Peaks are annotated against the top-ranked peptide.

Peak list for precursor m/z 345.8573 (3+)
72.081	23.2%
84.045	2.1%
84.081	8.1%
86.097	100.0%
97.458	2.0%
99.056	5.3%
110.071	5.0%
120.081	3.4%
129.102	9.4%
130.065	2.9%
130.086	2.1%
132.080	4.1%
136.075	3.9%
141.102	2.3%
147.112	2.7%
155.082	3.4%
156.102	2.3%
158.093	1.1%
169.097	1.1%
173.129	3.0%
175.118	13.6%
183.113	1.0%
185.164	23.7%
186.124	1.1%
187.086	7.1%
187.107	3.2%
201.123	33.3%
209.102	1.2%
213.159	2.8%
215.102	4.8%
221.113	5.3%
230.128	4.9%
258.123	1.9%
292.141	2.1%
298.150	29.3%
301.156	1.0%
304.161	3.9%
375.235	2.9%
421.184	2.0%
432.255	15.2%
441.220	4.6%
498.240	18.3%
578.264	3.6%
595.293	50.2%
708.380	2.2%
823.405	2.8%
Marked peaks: y1 +R (175.12), y2 +E (304.16), y3 +H (441.22), y3^2 (221.11), y4 +G (498.24), y5 +P (595.29), y5^2 (298.15), y6 +I (708.38), y7 +D (823.41), b2 +LV (213.16), y1-NH3 (158.09), y5-NH3 (578.26), a2 (185.16), internal PG (155.08), internal VD-CO (187.11), internal VD (215.10), internal PGH (292.14), internal PGHE (421.18), Imm-V (72.08), Imm-E-H2O (84.05), Imm-L/I (86.10), Imm-H (110.07)
Sequence: LVDIPGHER
Chance of being right: 99%
Modifications: none
Formula: C45H74N14O14
Calculated monoisotopic mass: 1034.5509 Da
Backbone bonds with an ion: 7 of 8

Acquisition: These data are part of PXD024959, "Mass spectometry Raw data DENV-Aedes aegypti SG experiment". Species listed for the study: Aedes aegypti and Dengue virus. The peptides result from digestion with trypsin.